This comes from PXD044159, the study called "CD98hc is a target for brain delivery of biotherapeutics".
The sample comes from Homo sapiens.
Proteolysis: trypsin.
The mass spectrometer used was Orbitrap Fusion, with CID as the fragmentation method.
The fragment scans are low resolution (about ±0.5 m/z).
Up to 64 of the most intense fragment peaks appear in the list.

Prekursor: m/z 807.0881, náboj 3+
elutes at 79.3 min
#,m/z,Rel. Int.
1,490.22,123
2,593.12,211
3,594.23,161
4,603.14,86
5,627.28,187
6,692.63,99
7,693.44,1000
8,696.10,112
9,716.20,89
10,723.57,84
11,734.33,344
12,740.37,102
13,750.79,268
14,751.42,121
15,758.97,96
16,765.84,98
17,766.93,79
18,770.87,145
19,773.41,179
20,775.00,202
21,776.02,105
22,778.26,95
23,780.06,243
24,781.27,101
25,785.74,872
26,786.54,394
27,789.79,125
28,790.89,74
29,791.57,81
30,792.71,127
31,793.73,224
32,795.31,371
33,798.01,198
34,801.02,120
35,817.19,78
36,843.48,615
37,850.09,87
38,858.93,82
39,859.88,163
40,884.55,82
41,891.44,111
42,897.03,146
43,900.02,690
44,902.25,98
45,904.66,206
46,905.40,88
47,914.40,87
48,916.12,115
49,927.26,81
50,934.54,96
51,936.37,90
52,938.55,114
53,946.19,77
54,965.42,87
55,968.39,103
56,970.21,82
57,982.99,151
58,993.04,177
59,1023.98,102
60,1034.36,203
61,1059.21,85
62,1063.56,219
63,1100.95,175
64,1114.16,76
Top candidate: AM(ox)DTWLNADPHNVVVLHNK(tmt) - 0.99
Modifications: oxidation on M2 and a TMT 6/10/11-plex tag on K19
Elemental formula: C104[13C]4H168N29[15N]O31S
Theoretical neutral mass: 2418.2317 Da
Share of listed intensity explained: 38%
From protein: Tensin-1 (TNS1, Q9HBL0)
Measured neutral mass: 2418.242 Da
Matched peaks: [(490.22, "y2+"), (603.14, "b5-H2O+"), (627.28, "y3+"), (693.44, "y10++"), (734.33, "b6+"), (740.37, "y4+"), (750.79, "y11++"), (843.48, "y13++"), (897.03, "b16++"), (900.02, "y14++"), (938.55, "y6+"), (965.42, "b17++"), (993.04, "y15++"), (1034.36, "b9+"), (1100.95, "y17++")]